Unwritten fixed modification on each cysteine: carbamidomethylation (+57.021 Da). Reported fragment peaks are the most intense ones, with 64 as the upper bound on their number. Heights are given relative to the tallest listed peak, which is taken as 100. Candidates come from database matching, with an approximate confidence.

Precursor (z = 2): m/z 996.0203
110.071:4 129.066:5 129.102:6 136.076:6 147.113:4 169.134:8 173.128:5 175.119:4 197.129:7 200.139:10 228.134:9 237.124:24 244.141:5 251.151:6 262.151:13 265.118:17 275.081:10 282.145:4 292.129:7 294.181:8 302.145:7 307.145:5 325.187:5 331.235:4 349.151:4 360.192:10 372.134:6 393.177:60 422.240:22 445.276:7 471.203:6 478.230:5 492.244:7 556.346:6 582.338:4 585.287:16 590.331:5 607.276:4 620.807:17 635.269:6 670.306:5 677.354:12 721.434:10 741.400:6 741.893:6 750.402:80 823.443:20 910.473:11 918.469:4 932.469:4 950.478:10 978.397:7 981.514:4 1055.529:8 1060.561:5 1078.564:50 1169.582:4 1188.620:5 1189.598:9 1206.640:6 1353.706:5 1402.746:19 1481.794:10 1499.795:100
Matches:
1) TYQVPPVQPASPGSHNALK (0.99)
Modified residues: none
Chemical formula: C89H139N25O27
Calculated monoisotopic mass: 1990.0272 Da
Intensity explained: 72%
Protein match: WD repeat-containing protein 7 (WDR7, Q9Y4E6)
Protein's organism: Homo sapiens
Ion assignments:
y15: 1499.795
y15++: 750.402
b3: 393.177
y11: 1078.564
a2: 237.124
int QVPP: 422.240
y8: 823.443
y14: 1402.746
b2: 265.118
y9: 910.473
y15-H2O: 1481.794
int QV-CO: 200.139
y12-NH3: 1189.598
int QV: 228.134
int VP-CO: 169.134
int VPP: 294.181
int YQ: 292.129
y4: 445.276
b4: 492.244
int VP: 197.129
y15-NH3++: 741.893
y1-H2O: 129.102
imm(Y): 136.076
y15-H2O++: 741.400
int PPVQPA: 590.331
int QVP: 325.187
y11-H2O: 1060.561
y12-H2O: 1188.620
imm(H): 110.071
y5: 582.338
y3: 331.235
y10: 981.514
y1: 147.113

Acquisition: The sample analysed here came from Homo sapiens. Sample details: clinical group: histologically normal; time: adult; material: frontal cortex; extract: basic reversed-phase peptide fractionation; method: basic reversed-phase fractionation, LTQ Orbitrap Elite; fraction: 04. Protease: trypsin. Note that fragmentation was by HCD.